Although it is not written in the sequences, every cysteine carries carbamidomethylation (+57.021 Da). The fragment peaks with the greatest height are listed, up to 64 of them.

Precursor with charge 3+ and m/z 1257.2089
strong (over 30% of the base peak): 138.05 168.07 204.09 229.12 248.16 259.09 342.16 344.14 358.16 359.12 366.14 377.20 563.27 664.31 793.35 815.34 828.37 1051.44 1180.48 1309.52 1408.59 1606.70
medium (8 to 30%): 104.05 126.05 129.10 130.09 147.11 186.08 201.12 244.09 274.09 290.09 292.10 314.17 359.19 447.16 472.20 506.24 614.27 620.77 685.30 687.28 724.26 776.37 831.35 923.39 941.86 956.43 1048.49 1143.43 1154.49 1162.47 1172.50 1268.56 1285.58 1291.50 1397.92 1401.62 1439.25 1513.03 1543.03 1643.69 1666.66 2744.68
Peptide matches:
* [Acetyl]-M[Oxidation]ADIDNKEQSELDQDLDDVEEVEEEETGEETK	good
PTMs: acetylation on the N-terminus and oxidation on M1
Chemical formula: C151H237N37O73S
Mass error: +9.5 ppm
Intensity explained: 39%
Source protein: Nucleosome assembly protein 1-like 1 (NAP1L1, P55209)
Location: 1-32
Protein's organism: Homo sapiens
Measured neutral mass: 3768.605 Da
Residues the ladder does not order: M1-E20, E21-V22
What each peak is:
y5 563.27
y2 248.16
y6 664.31
y3 377.20
y10 1180.48
y9 1051.44
int(DID) 344.14
y12 1408.59
y7 793.35
int(DQD) 359.12
int(ELD) 358.16
y1 147.11
y1-18 129.10
y3-18 359.19
imm(M) 104.05
y1-17 130.09
y10-18 1162.47
y4 506.24
int(LDQD) 472.20

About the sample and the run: The sample originates from Homo sapiens. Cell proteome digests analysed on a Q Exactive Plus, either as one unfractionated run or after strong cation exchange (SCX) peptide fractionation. Sample details: method: strong cation exchange fractionation; extract: strong cation exchange peptide fraction; fraction: SCX fraction 2. The sample was digested using trypsin. The spectra were recorded with HCD fragmentation.